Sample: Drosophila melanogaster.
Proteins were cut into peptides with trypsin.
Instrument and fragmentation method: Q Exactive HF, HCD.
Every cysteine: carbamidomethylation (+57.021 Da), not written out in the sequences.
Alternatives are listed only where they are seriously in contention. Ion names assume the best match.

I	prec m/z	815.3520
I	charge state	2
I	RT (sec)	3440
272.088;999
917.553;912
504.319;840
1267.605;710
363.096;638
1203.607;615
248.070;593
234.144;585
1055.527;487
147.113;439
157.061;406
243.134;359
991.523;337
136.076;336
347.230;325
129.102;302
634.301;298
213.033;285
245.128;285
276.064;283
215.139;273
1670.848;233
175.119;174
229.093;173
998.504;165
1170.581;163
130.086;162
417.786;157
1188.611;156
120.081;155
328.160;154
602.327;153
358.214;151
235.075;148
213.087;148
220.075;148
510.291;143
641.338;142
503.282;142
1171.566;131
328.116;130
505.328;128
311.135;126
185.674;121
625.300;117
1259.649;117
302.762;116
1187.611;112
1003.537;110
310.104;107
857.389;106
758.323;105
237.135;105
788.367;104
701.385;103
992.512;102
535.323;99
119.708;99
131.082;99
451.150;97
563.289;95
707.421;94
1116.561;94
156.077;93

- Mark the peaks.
  147.113 -> y1 +K; 234.144 -> y2 +S; 347.230 -> y3 +I; 510.291 -> y4 +Y; 641.338 -> y5 +M; 788.367 -> y6 +M[+15.9949]; 998.504 -> y8 +PL; 1055.527 -> y9 +G; 1267.605 -> y11 +PD; 634.301 -> y11^2+; 248.070 -> b2 +SC; 363.096 -> b3 +D; 129.102 -> y1-H2O; 130.086 -> y1-NH3; 991.523 -> y9-CH4SO; 1203.607 -> y11-CH4SO; 625.300 -> y11-H2O^2+; 220.075 -> a2; 328.116 -> int DPD; 136.076 -> imm Y

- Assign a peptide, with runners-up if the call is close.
  SCDPDGPLM[+15.9949]MYISK [0.95]

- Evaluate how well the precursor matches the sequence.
  Computed m/z 815.3515, giving +0.6 ppm error.